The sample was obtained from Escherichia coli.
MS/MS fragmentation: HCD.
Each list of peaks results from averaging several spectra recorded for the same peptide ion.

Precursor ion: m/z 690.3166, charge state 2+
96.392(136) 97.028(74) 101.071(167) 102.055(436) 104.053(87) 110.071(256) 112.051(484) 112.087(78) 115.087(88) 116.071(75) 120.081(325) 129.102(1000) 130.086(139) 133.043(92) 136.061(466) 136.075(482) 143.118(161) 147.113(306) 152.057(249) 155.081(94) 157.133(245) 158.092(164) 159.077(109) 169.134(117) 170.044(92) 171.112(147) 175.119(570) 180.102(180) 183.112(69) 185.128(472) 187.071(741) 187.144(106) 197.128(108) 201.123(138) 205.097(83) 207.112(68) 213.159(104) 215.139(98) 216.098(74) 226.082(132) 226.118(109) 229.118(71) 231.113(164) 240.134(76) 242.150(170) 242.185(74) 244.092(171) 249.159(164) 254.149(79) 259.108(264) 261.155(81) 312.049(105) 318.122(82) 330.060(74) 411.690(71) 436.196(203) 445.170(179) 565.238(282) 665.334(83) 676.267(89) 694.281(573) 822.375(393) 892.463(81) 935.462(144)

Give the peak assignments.
175.119: y(1)+ +R
436.196: y(3)+ +TC(cam)
565.238: y(4)+ +E
694.281: y(5)+ +E
822.375: y(6)+ +K
411.690: y(6)++
935.462: y(7)+ +L
259.108: b(2)+ +E(pyro)F
445.170: b(4)+ +GE
158.092: y(1)-NH3+
318.122: y(2)-NH3+
676.267: y(5)-H2O+
231.113: a(2)+
102.055: imm. E
112.087: imm. R-NH3
120.081: imm. F
133.043: imm. C(cam)

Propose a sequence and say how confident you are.
E(pyro)FGELKEETC(cam)R
Match probability: 99%

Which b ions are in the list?
b2 and b4.

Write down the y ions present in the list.
y1, y3, y4, y5, y6 and y7.